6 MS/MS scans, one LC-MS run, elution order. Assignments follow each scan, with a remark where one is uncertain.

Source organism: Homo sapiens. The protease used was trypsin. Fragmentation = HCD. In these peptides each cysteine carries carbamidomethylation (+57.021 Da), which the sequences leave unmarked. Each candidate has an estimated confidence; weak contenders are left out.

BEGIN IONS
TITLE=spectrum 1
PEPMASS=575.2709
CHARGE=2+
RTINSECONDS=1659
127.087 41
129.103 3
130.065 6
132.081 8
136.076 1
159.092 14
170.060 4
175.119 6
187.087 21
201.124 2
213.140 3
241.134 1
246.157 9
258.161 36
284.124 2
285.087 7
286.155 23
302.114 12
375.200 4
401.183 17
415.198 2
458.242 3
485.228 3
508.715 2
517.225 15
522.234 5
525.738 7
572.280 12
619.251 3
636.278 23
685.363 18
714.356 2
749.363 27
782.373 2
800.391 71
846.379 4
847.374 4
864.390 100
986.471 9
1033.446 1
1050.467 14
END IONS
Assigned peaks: y1 175.119, y2 246.157, y3 375.200, y4 522.234, y5 636.278, y6 749.363, y7 864.390, y8 1050.467, y8^2+ 525.738, b2 286.155, b3 401.183, y5-64 572.280, y5-17 619.251, y6-64 685.363, y7-64 800.391, y7-18 846.379, y8-64 986.471, y8-17 1033.446, y8-17^2+ 517.225, a2 258.161, int(WD) 302.114, int(WDL) 415.198, immonium W 159.092
Plausible peptides:
* VWDLNM[Oxidation]EAR, probability 0.99
PTMs: oxidation on M6 | Calculated mass: 1148.5284 Da | Bond coverage: 8 of 8 | Organism: Homo sapiens

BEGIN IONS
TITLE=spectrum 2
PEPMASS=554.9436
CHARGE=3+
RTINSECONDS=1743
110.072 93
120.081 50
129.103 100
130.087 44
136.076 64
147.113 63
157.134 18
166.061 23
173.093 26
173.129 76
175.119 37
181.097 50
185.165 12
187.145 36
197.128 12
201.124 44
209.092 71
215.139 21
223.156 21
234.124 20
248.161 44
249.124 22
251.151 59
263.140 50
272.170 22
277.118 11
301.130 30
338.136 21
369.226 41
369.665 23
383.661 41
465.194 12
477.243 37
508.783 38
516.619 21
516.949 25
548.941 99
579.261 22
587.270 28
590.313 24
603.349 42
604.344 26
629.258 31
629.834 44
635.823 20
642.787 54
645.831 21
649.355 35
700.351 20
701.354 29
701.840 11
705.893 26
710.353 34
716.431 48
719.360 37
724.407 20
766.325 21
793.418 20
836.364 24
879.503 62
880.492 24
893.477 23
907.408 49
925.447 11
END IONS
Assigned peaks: y1 147.113, y2 248.161, y5 603.349, y6 716.431, y7 879.503, y8^2+ 508.783, y9^2+ 590.313, y11^2+ 719.360, y1-18 129.103, y1-17 130.087, y10-18^2+ 645.831, y11-18^2+ 710.353, b2-17 209.092, b3-17 338.136, b5-18 629.258, b6-18 766.325, b6-18^2+ 383.661, b7-18^2+ 465.194, b10-18^2+ 642.787, prec-18^3+ 548.941, int(IT-28) 187.145, int(IT-18) 197.128, int(IT) 215.139, int(YH) 301.130, immonium H 110.072, immonium Y 136.076
Plausible peptides:
* QPEEYHYLNQITK, probability 0.99
PTMs: none | Calculated mass: 1661.8049 Da | Bond coverage: 8 of 12 | Organism: Homo sapiens

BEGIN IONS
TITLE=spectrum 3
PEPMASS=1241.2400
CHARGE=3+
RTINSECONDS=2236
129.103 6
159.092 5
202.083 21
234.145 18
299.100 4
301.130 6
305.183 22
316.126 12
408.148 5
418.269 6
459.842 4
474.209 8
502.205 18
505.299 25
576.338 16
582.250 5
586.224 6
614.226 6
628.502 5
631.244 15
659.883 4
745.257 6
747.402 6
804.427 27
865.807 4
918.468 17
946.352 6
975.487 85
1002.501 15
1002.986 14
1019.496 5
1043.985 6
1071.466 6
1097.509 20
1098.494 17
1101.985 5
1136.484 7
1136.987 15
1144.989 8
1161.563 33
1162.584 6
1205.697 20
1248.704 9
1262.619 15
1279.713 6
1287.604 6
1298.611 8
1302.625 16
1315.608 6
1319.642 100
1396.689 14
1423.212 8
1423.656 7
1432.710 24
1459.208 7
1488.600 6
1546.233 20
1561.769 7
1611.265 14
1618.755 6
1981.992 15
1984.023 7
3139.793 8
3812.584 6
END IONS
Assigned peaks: y2 234.145, y3 305.183, y4 418.269, y5 505.299, y6 576.338, y8 747.402, y9 804.427, y10 918.468, y11 975.487, y12 1161.563, y13 1262.619, y14 1319.642, y15 1432.710, y16 1561.769, y27^2+ 1315.608, b2 202.083, b3 316.126, b4 502.205, b5 631.244, b12 1287.604, b22^2+ 1144.989, y1-18 129.103, y14-17 1302.625, y22-17^2+ 1043.985, b3-17 299.100, b5-17 614.226, b9-17 946.352, b21-18^2+ 1071.466, b22-17^2+ 1136.484, a4 474.209, int(NW) 301.130, immonium W 159.092, b22-17^2+ iso1 1136.987
Plausible peptides:
* NSNWESSASKPVSGWGEGGQNEIGTWGNGGNASLASK as its M+1 isotope, probability 0.60
* NSNWESSASKPVSGWGEGGQN[Deamidated]EIGTWGNGGNASLASK, probability 0.15
* NSNWESSASKPVSGWGEGGQ[Deamidated]NEIGTWGNGGNASLASK, probability 0.10
Organism: Homo sapiens

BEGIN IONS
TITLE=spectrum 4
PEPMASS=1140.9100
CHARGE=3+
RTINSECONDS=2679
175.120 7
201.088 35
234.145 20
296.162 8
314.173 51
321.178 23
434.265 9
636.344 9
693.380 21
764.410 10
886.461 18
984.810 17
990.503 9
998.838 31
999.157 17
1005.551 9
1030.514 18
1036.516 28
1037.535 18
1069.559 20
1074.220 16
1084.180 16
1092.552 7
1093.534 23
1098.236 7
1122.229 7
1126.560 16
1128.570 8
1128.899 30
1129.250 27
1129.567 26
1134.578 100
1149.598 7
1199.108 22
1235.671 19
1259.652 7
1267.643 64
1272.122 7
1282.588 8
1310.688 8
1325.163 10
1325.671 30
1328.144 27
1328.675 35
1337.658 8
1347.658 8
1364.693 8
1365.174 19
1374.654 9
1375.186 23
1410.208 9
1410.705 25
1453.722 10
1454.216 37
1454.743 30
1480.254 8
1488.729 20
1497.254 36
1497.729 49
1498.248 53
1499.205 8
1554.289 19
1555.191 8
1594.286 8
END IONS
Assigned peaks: y2 234.145, y3 321.178, y4 434.265, y6 636.344, y7 693.380, y8 764.410, y12 1235.671, y19^2+ 1069.559, y22^2+ 1199.108, y23^2+ 1267.643, y24^2+ 1325.163, y26^2+ 1410.208, y27^2+ 1453.722, y28^2+ 1497.254, b2 201.088, b3 314.173, b9 886.461, b13 1282.588, b23^2+ 1272.122, b24^2+ 1328.675, y28-17^2+ 1488.729, b3-18 296.162, prec-18^3+ 1134.578, y24^2+ iso1 1325.671, y26^2+ iso1 1410.705, y27^2+ iso1 1454.216
Plausible peptides:
* EALLSSAVDHGSDEVKFRQDLMNIAGTTLSSK as its M+1 isotope, probability 0.90
PTMs: none | Calculated mass: 3418.7038 Da | Bond coverage: 17 of 31 | Organism: Homo sapiens

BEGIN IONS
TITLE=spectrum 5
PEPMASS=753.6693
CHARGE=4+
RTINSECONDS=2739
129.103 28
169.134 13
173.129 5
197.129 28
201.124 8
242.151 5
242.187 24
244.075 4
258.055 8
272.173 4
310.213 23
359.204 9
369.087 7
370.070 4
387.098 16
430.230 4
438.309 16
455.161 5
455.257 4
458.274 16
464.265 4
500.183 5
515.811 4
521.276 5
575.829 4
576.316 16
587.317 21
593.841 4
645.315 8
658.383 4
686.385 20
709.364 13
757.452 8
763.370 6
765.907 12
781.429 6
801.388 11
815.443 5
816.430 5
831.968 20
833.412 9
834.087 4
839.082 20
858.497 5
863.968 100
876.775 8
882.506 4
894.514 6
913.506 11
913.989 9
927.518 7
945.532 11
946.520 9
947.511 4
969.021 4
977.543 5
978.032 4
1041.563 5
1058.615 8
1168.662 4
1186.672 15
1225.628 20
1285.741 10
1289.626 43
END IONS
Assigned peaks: y2 272.173, y3 359.204, y4 458.274, y5 587.317, y6 686.385, y7 833.412, y11 1289.626, y11^2+ 645.315, y12^2+ 709.364, y13^2+ 765.907, y14^2+ 815.443, y15^2+ 863.968, y15^3+ 576.316, y16^2+ 913.506, y17^2+ 977.543, b2 242.187, b6 658.383, b7 757.452, b8 858.497, b9 945.532, b10 1058.615, b11 1186.672, b11^2+ 593.841, b12 1285.741, y8-64 882.506, y11-64 1225.628, y15-64^2+ 831.968, y17-17^2+ 969.021, b9-18 927.518, b9-18^2+ 464.265, b11-18 1168.662, int(VP-28) 169.134, int(LS-28) 173.129, int(VP) 197.129, int(LS) 201.124, int(LQ) 242.151, int(PVL) 310.213, int(TSLQ) 430.230, int(PVLK) 438.309
Plausible peptides:
* LKDLSTVTSLQVPVLKPMDLM[Oxidation]VEVSPR, probability 0.95
PTMs: oxidation on M21 | Calculated mass: 3010.6447 Da | Bond coverage: 18 of 26 | Organism: Homo sapiens

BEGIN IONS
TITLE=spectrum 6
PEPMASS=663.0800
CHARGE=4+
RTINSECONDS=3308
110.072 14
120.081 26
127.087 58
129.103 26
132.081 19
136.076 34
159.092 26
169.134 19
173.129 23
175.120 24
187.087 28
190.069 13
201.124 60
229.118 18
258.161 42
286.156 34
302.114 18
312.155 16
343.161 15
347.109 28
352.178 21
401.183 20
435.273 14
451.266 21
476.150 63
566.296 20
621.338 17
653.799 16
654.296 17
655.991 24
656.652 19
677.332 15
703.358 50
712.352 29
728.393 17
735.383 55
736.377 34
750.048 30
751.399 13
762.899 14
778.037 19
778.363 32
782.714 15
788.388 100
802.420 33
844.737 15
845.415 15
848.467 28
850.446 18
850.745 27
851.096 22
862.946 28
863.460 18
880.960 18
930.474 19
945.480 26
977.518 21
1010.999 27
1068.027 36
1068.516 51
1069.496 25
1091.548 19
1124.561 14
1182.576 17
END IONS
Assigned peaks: y1 175.120, y3 451.266, y4 566.296, y5 703.358, y5^2+ 352.178, y6 802.420, y7 930.474, y14^2+ 880.960, y15^2+ 945.480, y16^2+ 1010.999, y17^2+ 1068.027, y17^3+ 712.352, y18^2+ 1124.561, y18^3+ 750.048, y19^3+ 788.388, b2 286.156, b3 401.183, y10-17^2+ 653.799, a2 258.161, int(DLN) 343.161, immonium H 110.072, immonium Y 136.076, immonium W 159.092, y10-17^2+ iso1 654.296
Plausible peptides:
* VWDLNMEARPIETYQVHDYLR as its M+1 isotope, probability 0.85
* VWDLN[Deamidated]MEARPIETYQVHDYLR, probability 0.05
Deamidation and a 13C precursor both add about 1 Da.
PTMs: none | Calculated mass: 2647.2853 Da | Bond coverage: 12 of 20 | Organism: Homo sapiens